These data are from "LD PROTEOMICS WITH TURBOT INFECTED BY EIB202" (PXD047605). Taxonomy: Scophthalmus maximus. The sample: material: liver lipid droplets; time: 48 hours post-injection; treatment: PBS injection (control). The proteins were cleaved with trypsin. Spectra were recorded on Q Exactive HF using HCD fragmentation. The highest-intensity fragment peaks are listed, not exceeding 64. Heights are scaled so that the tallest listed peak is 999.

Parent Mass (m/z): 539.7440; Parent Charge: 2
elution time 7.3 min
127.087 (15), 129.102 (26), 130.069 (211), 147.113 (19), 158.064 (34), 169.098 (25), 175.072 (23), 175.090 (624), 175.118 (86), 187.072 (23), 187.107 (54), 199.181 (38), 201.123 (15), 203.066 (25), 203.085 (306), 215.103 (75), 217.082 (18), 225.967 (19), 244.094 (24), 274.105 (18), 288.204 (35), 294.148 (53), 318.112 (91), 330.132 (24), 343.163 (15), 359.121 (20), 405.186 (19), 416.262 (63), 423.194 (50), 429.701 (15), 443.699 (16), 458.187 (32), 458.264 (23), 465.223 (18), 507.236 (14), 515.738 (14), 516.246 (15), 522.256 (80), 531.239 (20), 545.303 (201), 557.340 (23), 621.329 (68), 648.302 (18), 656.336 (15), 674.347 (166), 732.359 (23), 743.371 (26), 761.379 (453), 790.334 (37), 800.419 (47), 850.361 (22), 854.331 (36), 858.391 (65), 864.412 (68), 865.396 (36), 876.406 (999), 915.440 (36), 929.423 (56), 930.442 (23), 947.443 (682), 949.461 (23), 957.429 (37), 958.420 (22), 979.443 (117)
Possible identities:
1. MADSEEQLR	0.99
Monoisotopic mass: 1077.4761 Da
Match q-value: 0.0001
Neutral mass: 1077.473 Da
Fragment matches: 876.406 y7 | 947.443 y8 | 175.090 a2 | 761.379 y6 | 203.085 b2 | 545.303 y4 | 674.347 y5 | 318.112 b3 | 175.118 y1 | 858.391 y7-H2O | 416.262 y3 | 288.204 y2 | 743.371 y6-H2O | 203.066 internal DS | 187.072 internal AD | 175.072 internal DS-CO | 274.105 internal ADS | 465.223 y8-H2O 2+ | 217.082 internal SE | 429.701 y7-H2O 2+ | 656.336 y5-H2O